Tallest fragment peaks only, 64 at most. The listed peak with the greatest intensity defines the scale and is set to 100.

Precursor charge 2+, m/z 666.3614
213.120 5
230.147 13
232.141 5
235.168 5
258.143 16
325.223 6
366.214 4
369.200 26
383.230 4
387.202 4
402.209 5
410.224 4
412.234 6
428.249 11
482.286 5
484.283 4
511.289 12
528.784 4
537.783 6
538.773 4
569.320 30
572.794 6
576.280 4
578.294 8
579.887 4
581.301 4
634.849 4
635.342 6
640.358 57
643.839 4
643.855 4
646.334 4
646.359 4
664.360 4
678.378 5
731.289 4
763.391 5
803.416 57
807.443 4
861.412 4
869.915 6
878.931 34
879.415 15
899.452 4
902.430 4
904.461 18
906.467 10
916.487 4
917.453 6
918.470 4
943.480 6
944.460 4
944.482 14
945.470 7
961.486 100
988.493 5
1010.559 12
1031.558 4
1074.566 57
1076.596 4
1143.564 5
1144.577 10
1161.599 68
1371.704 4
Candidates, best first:
  (+57.02)-LSLGTYASLHGR (85%)
Modified residues: carbamidomethylation on the N-terminus; Elemental formula: C58H94N18O18; Calculated monoisotopic mass: 1330.6993 Da; Matched intensity: 68%; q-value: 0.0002; Protein match: LIM domain and actin-binding protein 1 (LIMA1, Q9UHB6)
Identified fragments: 230.147 is a2; 232.141 is y2; 258.143 is b2; 369.200 is y3; 402.209 is y7++; 428.249 is b4; 482.286 is y4; 511.289 is b5-H2O; 528.784 is y10-H2O++; 537.783 is y10++; 569.320 is y5; 572.794 is y11-NH3++; 581.301 is y11++; 640.358 is y6; 763.391 is b7; 803.416 is y7; 904.461 is y8; 943.480 is y9-H2O; 944.460 is y9-NH3; 961.486 is y9; 1074.566 is y10; 1144.577 is y11-NH3; 1161.599 is y11

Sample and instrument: The sample was prepared from Homo sapiens. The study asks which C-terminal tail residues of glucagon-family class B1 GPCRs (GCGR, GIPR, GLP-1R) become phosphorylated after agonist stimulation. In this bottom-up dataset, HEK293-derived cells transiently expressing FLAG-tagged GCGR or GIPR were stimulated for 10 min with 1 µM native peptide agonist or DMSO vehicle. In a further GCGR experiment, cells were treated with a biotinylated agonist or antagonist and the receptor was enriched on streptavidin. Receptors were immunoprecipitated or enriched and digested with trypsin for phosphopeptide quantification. Recorded for this sample: strain: FreeStyle 293-F; material: cells; treatment: vehicle (DMSO); time: 10 min. Peptides were produced with trypsin as the protease.